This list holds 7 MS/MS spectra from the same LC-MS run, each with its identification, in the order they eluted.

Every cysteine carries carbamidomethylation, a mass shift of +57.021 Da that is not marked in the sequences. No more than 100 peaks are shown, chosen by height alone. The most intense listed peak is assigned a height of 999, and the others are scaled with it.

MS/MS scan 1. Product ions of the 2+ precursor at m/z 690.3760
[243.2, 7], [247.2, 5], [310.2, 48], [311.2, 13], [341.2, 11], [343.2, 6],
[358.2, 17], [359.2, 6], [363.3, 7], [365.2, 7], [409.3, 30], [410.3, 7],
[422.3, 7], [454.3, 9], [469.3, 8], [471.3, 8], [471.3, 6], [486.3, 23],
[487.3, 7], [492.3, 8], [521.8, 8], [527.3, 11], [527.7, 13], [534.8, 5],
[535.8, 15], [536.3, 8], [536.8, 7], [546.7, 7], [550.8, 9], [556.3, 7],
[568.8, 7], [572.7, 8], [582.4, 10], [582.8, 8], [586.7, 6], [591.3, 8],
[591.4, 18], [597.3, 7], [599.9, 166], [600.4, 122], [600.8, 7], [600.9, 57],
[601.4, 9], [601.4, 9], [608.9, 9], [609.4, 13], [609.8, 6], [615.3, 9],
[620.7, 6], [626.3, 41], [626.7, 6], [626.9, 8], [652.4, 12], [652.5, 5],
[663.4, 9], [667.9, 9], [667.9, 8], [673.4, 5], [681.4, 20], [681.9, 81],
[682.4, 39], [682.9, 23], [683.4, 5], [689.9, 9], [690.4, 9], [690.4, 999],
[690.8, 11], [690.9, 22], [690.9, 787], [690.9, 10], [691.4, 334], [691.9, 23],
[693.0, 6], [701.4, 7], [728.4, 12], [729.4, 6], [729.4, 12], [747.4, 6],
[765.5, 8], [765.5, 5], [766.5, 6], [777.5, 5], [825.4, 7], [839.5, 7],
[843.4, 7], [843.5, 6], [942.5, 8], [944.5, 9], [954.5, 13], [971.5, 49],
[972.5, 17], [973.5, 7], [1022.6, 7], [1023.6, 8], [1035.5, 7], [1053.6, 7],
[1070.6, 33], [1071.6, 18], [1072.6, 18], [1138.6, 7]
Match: KNDKEIKDVKY (0.99)
Matched intensity: 17%
Order taken from the database: K7-D8
Interpreted peaks:
599.9 → b10²⁺
971.5 → b8
310.2 → y2
626.3 → y10²⁺
1070.6 → b9
409.3 → y3
486.3 → b4
681.4 → precursor-H2O²⁺
1071.6 → b9 isotope
972.5 → b8 isotope
358.2 → b3
535.8 → b9²⁺
954.5 → b8-NH3
652.4 → y5
728.4 → b6
341.2 → b3-NH3
615.3 → b5
469.3 → b4-NH3
765.5 → y6
1022.6 → y8
1053.6 → b9-NH3
410.3 → y3 isotope
839.5 → b7-NH3
243.2 → b2
487.3 → b4 isotope
597.3 → b5-H2O
747.4 → y6-H2O
359.2 → b3 isotope
729.4 → b6 isotope

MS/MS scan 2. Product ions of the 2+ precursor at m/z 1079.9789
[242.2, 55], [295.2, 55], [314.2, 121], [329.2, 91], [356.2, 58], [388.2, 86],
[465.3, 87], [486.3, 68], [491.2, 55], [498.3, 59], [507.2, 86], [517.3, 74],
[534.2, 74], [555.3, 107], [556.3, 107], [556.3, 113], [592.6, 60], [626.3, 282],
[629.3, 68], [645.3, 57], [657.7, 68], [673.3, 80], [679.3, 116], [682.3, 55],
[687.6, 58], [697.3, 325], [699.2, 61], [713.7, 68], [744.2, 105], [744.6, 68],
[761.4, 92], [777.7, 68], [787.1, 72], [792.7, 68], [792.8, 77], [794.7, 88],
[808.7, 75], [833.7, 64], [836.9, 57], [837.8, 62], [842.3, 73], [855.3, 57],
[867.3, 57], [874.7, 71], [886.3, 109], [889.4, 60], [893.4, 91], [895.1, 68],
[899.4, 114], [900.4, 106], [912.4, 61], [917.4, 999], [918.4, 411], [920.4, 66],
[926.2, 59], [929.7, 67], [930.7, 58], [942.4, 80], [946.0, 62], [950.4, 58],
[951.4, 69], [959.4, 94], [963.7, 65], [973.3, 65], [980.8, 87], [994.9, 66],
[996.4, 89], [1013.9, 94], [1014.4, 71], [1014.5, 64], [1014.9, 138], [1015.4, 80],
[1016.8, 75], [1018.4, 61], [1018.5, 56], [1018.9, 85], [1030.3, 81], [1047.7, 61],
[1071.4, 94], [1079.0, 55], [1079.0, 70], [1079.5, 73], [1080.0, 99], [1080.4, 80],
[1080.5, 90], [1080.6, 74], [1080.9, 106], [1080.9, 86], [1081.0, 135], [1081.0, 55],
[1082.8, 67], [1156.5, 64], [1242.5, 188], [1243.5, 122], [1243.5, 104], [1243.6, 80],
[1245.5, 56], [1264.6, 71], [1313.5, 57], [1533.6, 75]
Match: GSPSPEAAGYPGAGAEDEQQQL (0.99)
Matched intensity: 34%
Order taken from the database: G1-S4, P5-E6, G9-Y10, G12-D17, E18-Q19, Q20-L22
Interpreted peaks:
917.4 → b10
918.4 → b10 isotope
697.3 → b8
626.3 → b7
1242.5 → y12
1243.5 → y12 isotope
679.3 → b8-H2O
899.4 → b10-H2O
555.3 → b6
329.2 → b4
996.4 → b11-H2O
388.2 → y3
942.4 → y8-H2O
1533.6 → y15
1014.4 → b11
498.3 → y4-H2O
645.3 → y5

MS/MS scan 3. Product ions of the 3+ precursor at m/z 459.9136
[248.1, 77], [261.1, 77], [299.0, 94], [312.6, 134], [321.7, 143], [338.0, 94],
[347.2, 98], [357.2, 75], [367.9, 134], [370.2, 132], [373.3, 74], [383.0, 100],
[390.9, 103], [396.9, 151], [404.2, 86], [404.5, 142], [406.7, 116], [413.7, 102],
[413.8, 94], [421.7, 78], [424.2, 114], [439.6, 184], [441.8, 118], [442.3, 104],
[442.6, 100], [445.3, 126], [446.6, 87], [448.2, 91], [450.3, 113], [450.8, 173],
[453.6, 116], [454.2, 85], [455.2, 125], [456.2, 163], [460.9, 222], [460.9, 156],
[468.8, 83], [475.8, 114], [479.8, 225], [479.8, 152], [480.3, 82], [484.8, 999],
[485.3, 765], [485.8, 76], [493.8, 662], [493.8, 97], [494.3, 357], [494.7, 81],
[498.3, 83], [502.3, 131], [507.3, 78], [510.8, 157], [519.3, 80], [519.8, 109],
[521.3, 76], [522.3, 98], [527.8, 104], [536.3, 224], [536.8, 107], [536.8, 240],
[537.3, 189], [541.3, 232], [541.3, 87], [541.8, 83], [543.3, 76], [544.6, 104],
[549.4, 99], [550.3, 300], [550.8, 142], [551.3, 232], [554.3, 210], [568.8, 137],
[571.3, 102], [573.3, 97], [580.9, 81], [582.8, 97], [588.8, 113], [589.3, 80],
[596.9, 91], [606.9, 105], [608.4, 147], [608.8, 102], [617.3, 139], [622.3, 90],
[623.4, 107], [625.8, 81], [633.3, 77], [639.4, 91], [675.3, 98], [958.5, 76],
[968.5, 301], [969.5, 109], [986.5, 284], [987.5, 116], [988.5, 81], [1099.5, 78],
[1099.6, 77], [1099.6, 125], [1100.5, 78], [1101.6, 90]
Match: FIRHNSSGSILF (0.99)
Matched intensity: 27%
Order taken from the database: F1-I2, R3-H4, N5-S6, L11-F12
Interpreted peaks:
484.8 → b9-H2O²⁺
493.8 → b9²⁺
968.5 → b9-H2O
550.3 → b10²⁺
986.5 → b9
536.3 → y5
554.3 → b4
1099.6 → b10
987.5 → b9 isotope
450.3 → b8²⁺
969.5 → b9-H2O isotope
623.4 → y6
606.9 → b11²⁺ or y11-H2O²⁺
421.7 → b7²⁺
373.3 → y10³⁺

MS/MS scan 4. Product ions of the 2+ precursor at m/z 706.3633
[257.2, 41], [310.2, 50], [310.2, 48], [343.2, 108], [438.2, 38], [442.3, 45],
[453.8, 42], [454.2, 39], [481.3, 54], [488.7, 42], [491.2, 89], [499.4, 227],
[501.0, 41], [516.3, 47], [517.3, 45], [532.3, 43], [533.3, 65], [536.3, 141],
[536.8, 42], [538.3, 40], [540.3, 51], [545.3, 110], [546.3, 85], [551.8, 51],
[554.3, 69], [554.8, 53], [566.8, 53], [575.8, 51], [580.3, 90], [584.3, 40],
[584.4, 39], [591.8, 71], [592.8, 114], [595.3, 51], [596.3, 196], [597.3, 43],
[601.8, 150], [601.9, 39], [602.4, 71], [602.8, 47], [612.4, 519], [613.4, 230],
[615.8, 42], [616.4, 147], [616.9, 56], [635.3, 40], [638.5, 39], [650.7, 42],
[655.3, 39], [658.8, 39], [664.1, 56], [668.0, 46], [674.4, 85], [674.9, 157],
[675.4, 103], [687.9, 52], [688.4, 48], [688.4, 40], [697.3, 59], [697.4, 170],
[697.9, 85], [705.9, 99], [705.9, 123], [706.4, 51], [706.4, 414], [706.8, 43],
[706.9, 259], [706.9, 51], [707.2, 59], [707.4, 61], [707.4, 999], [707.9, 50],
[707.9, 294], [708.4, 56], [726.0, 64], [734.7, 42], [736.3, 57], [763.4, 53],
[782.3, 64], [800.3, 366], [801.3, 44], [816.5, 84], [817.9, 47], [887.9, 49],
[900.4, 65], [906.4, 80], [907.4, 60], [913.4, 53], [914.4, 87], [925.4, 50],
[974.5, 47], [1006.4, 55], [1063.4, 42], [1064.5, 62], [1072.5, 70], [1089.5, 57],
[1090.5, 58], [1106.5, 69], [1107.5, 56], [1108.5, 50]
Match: GLKSIIGM(+15.99)GTGAGAY (0.99)
Matched intensity: 24%
Order taken from the database: G1-I5, G7-M8, G9-T10, G11-A12, G13-Y15
Interpreted peaks:
612.4 → b6
800.3 → y9
613.4 → b6 isotope
499.4 → b5
596.3 → y7
697.4 → precursor-H2O²⁺
816.5 → b8
481.3 → b5-H2O
913.4 → y10
595.3 → b6-NH3
310.2 → y3
974.5 → b10
801.3 → y9 isotope
597.3 → y7 isotope
584.3 → a6
438.2 → y5

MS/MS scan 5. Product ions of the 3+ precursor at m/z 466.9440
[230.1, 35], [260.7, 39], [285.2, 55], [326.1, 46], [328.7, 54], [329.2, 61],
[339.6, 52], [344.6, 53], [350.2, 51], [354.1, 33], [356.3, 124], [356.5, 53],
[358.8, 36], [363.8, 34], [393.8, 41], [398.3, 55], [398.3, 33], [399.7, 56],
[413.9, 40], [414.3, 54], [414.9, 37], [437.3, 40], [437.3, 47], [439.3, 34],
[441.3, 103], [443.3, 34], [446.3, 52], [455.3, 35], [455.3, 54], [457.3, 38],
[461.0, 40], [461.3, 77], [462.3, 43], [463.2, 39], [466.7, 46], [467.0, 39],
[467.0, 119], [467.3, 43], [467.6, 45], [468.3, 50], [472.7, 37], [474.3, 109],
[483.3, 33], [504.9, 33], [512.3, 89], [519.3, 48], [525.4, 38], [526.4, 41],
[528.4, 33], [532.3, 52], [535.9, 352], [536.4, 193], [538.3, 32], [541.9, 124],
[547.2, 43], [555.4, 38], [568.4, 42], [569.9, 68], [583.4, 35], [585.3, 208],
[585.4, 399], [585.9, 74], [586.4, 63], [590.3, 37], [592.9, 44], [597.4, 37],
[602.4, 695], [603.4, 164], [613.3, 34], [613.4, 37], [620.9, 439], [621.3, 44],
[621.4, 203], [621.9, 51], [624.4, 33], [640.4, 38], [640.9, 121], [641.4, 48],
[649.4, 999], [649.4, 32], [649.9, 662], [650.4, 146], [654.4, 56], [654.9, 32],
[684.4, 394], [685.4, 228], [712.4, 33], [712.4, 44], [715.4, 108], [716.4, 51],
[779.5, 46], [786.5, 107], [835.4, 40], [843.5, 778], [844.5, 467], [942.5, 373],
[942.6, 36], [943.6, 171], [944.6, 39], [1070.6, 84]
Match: TGAVKVGAIQRWL (0.99)
Matched intensity: 53%
Order taken from the database: R11-L13
Interpreted peaks:
649.4 → y12²⁺
843.5 → y7
602.4 → y4
844.5 → y7 isotope
620.9 → y11²⁺
585.4 → y10²⁺
684.4 → b8
942.5 → y8
535.9 → y9²⁺
685.4 → b8 isotope
603.4 → y4 isotope
474.3 → y3
715.4 → y5
786.5 → y6
1070.6 → y9
329.2 → b4
716.4 → y5 isotope
393.8 → y6²⁺
613.4 → b7
230.1 → b3
439.3 → b5-H2O

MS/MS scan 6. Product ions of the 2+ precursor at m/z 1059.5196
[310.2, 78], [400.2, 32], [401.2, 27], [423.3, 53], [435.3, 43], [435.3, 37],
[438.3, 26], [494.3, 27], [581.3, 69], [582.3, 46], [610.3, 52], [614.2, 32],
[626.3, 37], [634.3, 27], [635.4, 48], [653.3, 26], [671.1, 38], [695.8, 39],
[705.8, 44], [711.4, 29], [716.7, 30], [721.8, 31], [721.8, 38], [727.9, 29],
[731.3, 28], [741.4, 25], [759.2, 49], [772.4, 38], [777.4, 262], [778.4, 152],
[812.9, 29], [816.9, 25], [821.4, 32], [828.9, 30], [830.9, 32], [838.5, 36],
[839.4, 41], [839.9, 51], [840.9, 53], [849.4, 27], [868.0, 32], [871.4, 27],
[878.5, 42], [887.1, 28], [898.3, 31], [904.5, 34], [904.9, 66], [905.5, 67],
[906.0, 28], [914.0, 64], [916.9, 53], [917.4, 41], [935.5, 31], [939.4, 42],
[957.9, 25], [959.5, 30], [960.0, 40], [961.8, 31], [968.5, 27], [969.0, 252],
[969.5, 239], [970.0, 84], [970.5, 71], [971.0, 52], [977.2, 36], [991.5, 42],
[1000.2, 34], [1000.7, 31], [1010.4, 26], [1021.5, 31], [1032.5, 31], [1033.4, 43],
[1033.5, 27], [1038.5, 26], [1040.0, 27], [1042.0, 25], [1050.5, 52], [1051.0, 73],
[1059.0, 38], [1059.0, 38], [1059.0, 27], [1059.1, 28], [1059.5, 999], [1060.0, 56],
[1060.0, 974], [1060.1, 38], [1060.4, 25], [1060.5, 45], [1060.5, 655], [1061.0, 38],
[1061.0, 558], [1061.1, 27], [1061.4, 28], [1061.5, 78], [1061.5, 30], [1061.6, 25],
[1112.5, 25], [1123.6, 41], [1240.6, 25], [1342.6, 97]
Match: VSVPDHFLEDTTPVSALQY (0.99)
Matched intensity: 14%
Order taken from the database: V1-H6, F7-T11, P13-V14
Interpreted peaks:
777.4 → y7
969.0 → b18²⁺
778.4 → y7 isotope
310.2 → y2
581.3 → y5
423.3 → y3
1050.5 → precursor-H2O²⁺
635.4 → b6
878.5 → y8
494.3 → y4
1240.6 → b11

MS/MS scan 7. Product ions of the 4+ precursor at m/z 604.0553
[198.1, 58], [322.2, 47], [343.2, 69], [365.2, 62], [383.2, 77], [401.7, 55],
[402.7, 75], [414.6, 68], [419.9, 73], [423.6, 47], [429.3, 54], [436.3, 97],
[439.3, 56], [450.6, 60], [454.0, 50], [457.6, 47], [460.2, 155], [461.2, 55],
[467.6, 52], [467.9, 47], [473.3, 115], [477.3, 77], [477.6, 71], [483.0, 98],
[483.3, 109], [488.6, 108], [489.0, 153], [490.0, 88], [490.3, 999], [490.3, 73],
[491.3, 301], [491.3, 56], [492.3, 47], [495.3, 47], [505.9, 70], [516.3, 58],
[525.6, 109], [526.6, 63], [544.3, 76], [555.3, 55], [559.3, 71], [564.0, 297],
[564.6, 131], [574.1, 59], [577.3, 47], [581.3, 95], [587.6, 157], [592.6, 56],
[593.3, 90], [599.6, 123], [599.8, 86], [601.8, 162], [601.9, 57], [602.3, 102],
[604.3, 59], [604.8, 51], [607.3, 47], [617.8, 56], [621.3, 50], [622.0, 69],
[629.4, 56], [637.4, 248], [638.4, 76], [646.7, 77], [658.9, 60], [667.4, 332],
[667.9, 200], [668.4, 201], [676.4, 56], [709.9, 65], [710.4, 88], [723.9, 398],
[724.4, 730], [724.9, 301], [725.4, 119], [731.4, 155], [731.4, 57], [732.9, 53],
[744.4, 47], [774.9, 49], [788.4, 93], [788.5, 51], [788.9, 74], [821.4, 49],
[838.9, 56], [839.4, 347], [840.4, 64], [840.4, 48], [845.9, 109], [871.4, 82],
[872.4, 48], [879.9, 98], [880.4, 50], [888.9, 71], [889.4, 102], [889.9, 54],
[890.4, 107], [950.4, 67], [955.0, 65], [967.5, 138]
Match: RTSDLRKMVDMLQDSFPARF (0.99)
Matched intensity: 44%
Order taken from the database: R1-D4, L5-D10, P17-A18, R19-F20
Interpreted peaks:
490.3 → y4
724.4 → y6
723.9 → b12²⁺
839.4 → y7
667.4 → b11²⁺
564.0 → b14³⁺
637.4 → y5
601.8 → b10²⁺
460.2 → b4
967.5 → y8
599.6 → precursor-H2O⁴⁺
473.3 → y4-NH3
525.6 → b13³⁺
845.9 → b14²⁺
889.4 → b15²⁺
483.0 → b12³⁺
879.9 → b15-H2O²⁺
638.4 → y5 isotope
840.4 → y7 isotope
461.2 → b4 isotope
555.3 → b5-H2O
821.4 → y7-H2O
322.2 → y2

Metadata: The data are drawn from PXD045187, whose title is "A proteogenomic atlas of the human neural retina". The sample is from Homo sapiens. The sample: material: neural retina; clinical group: healthy (no visual impairment). Protease used: chymotrypsin. The mass spectrometer was timsTOF Pro 2. Fragments were measured at unit resolution, so match them within 0.5 m/z.